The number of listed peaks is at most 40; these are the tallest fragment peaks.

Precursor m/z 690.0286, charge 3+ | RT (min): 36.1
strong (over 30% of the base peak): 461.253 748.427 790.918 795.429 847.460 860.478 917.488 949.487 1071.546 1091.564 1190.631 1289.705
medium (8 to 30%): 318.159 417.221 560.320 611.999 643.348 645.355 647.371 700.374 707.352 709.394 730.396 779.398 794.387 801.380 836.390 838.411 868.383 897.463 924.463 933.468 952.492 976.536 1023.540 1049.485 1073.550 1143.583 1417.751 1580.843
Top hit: AVGM(+15.99)LYQVVDDITEDKKK
Certainty: 99%
Mods: oxidation on M4; Molecular formula: C90H150N22O31S; Theoretical neutral mass: 2067.0558 Da; Error: +3.9 ppm; Bond coverage: 10 of 17; Order not shown by the fragments: A1-V2, G3-M4, D11-I12, E14-K18
Explained peaks: 417.221 VGM(+15.99)L internal; 645.355 y11 2+; 647.371 y5; 700.374 y12-H2O 2+; 709.394 y12 2+; 748.427 y6; 790.918 y13 2+; 847.460 y14 2+; 917.488 y16-CH4SO 2+; 949.487 y16 2+; 952.492 b17-H2O 2+; 976.536 y8; 1073.550 y9-H2O; 1091.564 y9; 1190.631 y10; 1289.705 y11; 1417.751 y12; 1580.843 y13

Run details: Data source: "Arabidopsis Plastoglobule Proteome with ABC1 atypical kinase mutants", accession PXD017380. The sample material stems from Arabidopsis thaliana. Experimental condition: strain: Col-0; time: 2.5 weeks growth; medium: soil, 16 hour photoperiod. The peptides come from proteins digested with trypsin. Acquisition instrument: Q Exactive.